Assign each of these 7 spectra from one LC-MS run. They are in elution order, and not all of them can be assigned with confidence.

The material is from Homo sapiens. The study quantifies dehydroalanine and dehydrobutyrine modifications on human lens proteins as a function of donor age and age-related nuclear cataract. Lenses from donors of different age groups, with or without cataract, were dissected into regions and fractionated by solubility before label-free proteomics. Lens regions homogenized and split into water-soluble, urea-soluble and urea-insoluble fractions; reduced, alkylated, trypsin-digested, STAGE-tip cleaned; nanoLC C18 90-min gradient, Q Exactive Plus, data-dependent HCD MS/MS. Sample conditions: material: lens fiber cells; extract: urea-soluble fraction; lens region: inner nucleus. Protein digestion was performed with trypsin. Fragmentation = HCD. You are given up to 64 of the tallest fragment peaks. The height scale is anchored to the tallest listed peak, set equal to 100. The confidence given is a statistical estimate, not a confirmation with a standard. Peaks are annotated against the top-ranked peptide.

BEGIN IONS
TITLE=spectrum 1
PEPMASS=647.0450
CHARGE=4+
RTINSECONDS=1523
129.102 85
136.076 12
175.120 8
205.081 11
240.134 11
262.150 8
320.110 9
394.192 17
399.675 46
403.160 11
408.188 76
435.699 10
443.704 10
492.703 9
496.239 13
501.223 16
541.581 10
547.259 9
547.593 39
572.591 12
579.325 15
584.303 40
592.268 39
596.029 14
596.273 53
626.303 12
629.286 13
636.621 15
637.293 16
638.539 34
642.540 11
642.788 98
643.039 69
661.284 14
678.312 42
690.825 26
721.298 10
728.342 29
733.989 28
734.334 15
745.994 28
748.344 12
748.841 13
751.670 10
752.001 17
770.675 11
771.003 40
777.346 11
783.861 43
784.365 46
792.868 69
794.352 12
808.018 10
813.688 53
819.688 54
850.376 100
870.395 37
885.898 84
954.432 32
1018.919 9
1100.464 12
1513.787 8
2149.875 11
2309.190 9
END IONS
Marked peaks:
850.376 → b16^2
642.788 → b12^2
885.898 → b17^2
408.188 → y8^2
792.868 → b15^2
784.365 → b15-H2O^2 M+1
399.675 → y8-NH3^2
783.861 → b15-H2O^2
728.342 → y7
501.223 → y10^2
1100.464 → y21-NH3^2
642.540 → precursor-H2O^4
443.704 → y9^2
492.703 → y10-NH3^2
175.120 → y1
262.150 → y2
Best match: HSGSHHSHTTSQGRSDASHGQSGSR
ID confidence: moderate, 75%

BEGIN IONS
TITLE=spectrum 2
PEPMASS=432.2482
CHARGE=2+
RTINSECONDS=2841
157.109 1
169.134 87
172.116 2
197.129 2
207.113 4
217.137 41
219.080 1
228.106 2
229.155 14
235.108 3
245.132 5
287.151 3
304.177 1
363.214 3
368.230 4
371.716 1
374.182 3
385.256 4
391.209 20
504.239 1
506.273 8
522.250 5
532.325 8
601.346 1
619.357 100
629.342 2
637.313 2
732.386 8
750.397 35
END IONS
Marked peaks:
619.357 → y5
217.137 → a2
750.397 → y6
391.209 → internal SFR
229.155 → y2
532.325 → y4
732.386 → b6
245.132 → b2
522.250 → internal MSFR
207.113 → internal SF-CO
368.230 → y3-NH3
385.256 → y3
235.108 → internal SF
304.177 → internal FR
601.346 → y5-H2O
219.080 → internal MS
Best match: LMSFRPI
ID confidence: very strong, 99%

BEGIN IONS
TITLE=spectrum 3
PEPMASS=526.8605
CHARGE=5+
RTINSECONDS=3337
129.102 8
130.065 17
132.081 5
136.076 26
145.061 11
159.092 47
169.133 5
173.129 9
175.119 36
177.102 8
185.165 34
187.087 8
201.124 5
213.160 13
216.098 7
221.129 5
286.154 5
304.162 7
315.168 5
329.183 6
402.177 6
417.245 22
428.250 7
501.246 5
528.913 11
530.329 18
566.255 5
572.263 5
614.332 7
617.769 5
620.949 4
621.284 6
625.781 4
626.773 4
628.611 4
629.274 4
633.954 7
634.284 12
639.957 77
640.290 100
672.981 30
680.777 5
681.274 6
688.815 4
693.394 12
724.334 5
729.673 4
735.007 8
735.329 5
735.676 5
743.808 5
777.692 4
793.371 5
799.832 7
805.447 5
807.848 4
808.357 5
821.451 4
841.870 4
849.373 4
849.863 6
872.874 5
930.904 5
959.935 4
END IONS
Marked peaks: no assignments
Best match: unassigned

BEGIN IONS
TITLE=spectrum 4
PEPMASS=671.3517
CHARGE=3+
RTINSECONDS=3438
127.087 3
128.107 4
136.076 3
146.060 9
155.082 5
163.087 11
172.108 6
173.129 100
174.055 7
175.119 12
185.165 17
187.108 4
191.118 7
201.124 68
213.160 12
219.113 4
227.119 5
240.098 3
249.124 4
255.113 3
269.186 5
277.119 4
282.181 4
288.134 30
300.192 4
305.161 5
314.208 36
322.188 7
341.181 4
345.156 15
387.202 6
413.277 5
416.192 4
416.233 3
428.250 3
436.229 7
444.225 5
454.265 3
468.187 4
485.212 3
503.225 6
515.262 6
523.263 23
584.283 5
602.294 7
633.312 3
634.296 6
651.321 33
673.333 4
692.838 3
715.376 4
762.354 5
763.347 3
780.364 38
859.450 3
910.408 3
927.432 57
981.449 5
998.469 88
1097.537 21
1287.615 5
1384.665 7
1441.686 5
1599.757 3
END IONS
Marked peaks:
173.129 → a2
998.469 → y8
201.124 → b2
927.432 → y7
780.364 → y6
314.208 → b3
651.321 → y5
288.134 → internal PW(+3.99)
523.263 → y4
1097.537 → y9
185.165 → internal IV-CO
345.156 → internal GPW(+3.99)
213.160 → internal IV
175.119 → y1
1384.665 → y11
322.188 → y2
436.229 → y3
191.118 → internal AF-CO
387.202 → internal PW(+3.99)V
634.296 → y5-NH3
1287.615 → y10
1441.686 → y12
762.354 → y6-H2O
305.161 → y2-NH3
413.277 → b4
155.082 → internal GP
444.225 → internal GPW(+3.99)V
981.449 → y8-NH3
300.192 → internal IVS
416.192 → internal AGPW(+3.99)
219.113 → internal AF
282.181 → internal IVS-H2O
249.124 → internal FE-CO
277.119 → internal FE
187.108 → internal VS
692.838 → y11^2
1599.757 → y14
127.087 → internal GP-CO
633.312 → y5-H2O
910.408 → y7-NH3
Best match: SIIVSAGPW(+3.99)VAFEQSNFR
ID confidence: strong, 90%

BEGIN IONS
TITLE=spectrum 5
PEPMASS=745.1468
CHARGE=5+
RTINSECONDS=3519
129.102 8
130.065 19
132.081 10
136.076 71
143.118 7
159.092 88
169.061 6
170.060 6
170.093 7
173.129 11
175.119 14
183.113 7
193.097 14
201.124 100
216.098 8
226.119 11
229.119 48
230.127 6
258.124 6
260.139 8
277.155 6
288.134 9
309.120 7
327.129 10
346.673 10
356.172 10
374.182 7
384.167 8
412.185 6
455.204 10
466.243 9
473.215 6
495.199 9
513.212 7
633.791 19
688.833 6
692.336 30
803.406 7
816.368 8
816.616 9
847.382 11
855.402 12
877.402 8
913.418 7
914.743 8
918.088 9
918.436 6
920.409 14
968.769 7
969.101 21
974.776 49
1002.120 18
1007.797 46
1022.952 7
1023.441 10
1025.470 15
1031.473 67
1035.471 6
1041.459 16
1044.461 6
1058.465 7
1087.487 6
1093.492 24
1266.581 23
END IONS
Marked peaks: no assignments
Best match: no confident match

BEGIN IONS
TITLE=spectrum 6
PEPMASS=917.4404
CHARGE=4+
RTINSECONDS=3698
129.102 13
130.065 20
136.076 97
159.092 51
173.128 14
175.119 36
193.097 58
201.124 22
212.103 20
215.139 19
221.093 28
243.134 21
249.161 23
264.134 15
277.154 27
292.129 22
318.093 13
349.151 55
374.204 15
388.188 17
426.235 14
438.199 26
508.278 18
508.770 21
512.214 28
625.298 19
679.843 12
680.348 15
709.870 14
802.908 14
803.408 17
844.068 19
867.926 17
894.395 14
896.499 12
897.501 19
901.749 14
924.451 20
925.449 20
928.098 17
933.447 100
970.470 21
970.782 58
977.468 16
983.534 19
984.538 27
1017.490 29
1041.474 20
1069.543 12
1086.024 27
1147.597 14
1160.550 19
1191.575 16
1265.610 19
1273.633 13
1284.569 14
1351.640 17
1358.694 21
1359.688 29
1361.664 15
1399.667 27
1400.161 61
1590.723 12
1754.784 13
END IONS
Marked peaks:
136.076 → immonium Y
193.097 → a2
349.151 → b3
159.092 → immonium W
175.119 → y1
1017.490 → y16^2
512.214 → b4
221.093 → b2
1086.024 → y17^2
924.451 → y15^2
625.298 → b5
508.278 → y8^2
803.408 → y13^2 M+1
709.870 → y12^2
802.908 → y13^2
Best match: GYQYLLEPGD(+57.02)FRHWNEWGAFQPQMQSLRR
ID confidence: very weak, 25%
Other possibilities: GYQYLLEPGDFRH(+57.02)WNEWGAFQPQMQSLRR, very weak, 10%
Too few site-determining ions to place the modification firmly.

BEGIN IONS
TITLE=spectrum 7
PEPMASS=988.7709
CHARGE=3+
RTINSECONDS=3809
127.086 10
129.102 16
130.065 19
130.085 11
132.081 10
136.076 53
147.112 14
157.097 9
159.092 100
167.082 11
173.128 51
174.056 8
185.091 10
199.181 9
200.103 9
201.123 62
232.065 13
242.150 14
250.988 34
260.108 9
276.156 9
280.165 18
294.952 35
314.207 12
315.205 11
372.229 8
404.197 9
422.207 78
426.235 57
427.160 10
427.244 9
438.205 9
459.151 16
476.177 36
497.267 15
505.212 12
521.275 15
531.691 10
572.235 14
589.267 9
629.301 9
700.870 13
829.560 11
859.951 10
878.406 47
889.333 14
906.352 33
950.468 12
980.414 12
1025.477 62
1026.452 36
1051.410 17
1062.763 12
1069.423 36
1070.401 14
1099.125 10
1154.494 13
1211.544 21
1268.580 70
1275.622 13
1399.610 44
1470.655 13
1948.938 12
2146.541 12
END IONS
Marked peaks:
159.092 → immonium W
422.207 → y4
1268.580 → y11
1025.477 → y9
201.123 → internal IS
426.235 → internal PSLQ
136.076 → immonium Y
173.128 → internal IS-CO
878.406 → y8
1399.610 → y12
1069.423 → b8
476.177 → b3
906.352 → b7
1211.544 → y10
1051.410 → b8-H2O
459.151 → b3-NH3
129.102 → y1-H2O
521.275 → y5
572.235 → b4-NH3
242.150 → internal LQ
889.333 → b7-NH3
147.112 → y1
1470.655 → y13
167.082 → internal PS-H2O
130.085 → y1-NH3
185.091 → internal PS
589.267 → b4
260.108 → internal AMG
404.197 → y4-H2O
157.097 → internal VG
200.103 → internal QA
Best match: QW(+31.99)EISDDYPSLQAMGWFNNEVGSMK
ID confidence: strong, 85%